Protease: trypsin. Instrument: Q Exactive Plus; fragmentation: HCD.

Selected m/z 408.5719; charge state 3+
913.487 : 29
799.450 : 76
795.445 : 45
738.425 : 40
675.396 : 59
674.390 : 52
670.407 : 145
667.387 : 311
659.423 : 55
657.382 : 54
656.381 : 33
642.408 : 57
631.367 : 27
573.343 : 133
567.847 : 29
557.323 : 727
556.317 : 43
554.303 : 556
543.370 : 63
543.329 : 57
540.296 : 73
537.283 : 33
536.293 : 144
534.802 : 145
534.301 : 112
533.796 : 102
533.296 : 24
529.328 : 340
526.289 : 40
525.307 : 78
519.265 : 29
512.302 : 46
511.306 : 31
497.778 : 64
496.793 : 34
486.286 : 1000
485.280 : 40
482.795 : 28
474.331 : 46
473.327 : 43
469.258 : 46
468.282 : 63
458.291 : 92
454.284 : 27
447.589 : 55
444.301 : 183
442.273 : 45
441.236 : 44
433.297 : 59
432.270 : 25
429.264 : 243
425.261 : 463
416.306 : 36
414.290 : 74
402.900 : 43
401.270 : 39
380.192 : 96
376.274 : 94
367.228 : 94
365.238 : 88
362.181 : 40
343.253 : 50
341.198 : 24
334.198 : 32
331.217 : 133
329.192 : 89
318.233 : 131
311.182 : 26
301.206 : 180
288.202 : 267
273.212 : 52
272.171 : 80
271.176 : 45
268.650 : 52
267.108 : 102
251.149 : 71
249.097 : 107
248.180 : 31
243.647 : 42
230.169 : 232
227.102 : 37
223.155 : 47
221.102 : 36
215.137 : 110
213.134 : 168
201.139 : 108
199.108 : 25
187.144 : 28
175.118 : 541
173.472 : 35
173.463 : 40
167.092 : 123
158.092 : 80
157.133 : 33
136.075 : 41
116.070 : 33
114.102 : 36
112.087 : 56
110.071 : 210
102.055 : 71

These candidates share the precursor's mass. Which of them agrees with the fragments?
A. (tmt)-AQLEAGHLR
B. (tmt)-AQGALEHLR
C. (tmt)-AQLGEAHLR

Answer B: (tmt)-AQGALEHLR. Compare the matched b and y ions: 9 for A, 15 for B and 9 for C.

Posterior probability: 99%
Marked peaks: [(102.055, "imm(E)"), (110.071, "imm(H)"), (112.087, "imm(R-NH3)"), (158.092, "y1-NH3"), (175.118, "y1"), (213.134, "y3²⁺"), (223.155, "internal HL-CO"), (230.169, "whole tag"), (249.097, "internal EH-H2O"), (251.149, "internal HL"), (267.108, "internal EH"), (268.650, "y4-H2O²⁺"), (271.176, "y2-NH3"), (273.212, "a1"), (288.202, "y2"), (301.206, "b1"), (334.198, "y5²⁺"), (362.181, "internal LEH-H2O"), (380.192, "internal LEH"), (401.270, "a2"), (402.900, "precursor-NH3³⁺"), (425.261, "y3"), (429.264, "b2"), (458.291, "a3"), (469.258, "b3-NH3"), (486.286, "b3"), (529.328, "a4"), (536.293, "y4-H2O"), (540.296, "b4-NH3"), (554.303, "y4"), (557.323, "b4"), (642.408, "a5"), (667.387, "y5"), (670.407, "b5"), (738.425, "y6"), (795.445, "y7"), (799.450, "b6")]